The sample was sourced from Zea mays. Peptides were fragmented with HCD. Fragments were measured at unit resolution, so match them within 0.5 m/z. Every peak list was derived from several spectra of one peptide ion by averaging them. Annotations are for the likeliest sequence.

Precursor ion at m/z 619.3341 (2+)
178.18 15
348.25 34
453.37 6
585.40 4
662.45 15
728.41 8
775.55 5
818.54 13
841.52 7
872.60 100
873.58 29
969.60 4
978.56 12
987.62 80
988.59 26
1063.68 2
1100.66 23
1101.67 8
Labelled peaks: 662.45 is y5, 775.55 is y6 +L, 872.60 is y7 +P, 987.62 is y8 +D, 1100.66 is y9 +I, 818.54 is b7, 978.56 is b8 +C[Carbamidomethyl], 969.60 is y8-H2O, 348.25 is b3-H2O, 1063.68 is a9, 873.58 is y7 M+1, 988.59 is y8 M+1, 1101.67 is y9 M+1
Peptide matches:
1) HIDPLLEC[Carbamidomethyl]LK	0.99
PTMs: carbamidomethylation on C8; Formula: C55H92N14O16S